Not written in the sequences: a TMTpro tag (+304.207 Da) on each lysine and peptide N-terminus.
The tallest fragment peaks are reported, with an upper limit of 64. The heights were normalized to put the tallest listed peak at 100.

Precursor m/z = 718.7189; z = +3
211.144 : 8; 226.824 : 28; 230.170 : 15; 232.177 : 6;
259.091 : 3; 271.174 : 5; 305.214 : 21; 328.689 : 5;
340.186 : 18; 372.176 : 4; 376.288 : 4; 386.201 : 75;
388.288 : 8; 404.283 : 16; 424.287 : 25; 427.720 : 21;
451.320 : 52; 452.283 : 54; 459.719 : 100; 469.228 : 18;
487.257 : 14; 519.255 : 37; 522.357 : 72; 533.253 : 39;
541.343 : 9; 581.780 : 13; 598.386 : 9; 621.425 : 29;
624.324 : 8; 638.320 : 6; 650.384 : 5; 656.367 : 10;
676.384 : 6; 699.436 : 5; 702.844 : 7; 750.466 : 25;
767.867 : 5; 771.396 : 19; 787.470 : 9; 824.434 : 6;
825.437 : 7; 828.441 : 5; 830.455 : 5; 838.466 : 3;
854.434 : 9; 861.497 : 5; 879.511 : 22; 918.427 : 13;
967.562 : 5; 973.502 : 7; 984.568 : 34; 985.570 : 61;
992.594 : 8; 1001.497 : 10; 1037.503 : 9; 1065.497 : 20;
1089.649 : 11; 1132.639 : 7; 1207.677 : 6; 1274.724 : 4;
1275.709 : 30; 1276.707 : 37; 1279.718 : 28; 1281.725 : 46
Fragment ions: 211.14 is int(PL) | 259.09 is int(EE) | 271.17 is b2 2+ | 305.21 is cleaved tag | 328.69 is b3 2+ | 340.19 is int(PLE) | 372.18 is int(LEE) | 376.29 is a1 | 386.20 is b4 2+ | 404.28 is b1 | 451.32 is y1 | 459.72 is b5 2+ | 469.23 is int(PLEE) | 487.26 is int(FPLE) | 522.36 is y2 | 533.25 is b6 2+ | 541.34 is b2 | 581.78 is b7 2+ | 621.43 is y3 | 638.32 is b8 2+ | 656.37 is b3 | 702.84 is b9 2+ | 750.47 is y4 | 771.40 is b4 | 854.43 is b5-CH4SO | 861.50 is y5-H2O | 879.51 is y5 | 918.43 is b5 | 992.59 is y6 | 1001.50 is b6-CH4SO | 1037.50 is a6 | 1065.50 is b6 | 1089.65 is y7
Peptide call: VHDDM(ox)FPLEEVAK - confident, 99%
Molecular formula: C84[13C]14H154N18[15N]4O29S; Precursor mass error: +1.2 ppm; Share of listed intensity explained: 56%; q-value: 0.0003; Measured neutral mass: 2153.135 Da; Stretches of unproven order: none
Probably co-isolated: FPTSTFK [z=2] - 598.39 is y2 | 650.38 is b3 | 699.44 is y3 | 838.47 is b5 | 984.57 is y6

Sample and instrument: Digestion protease: trypsin. MS used: Orbitrap Fusion Lumos.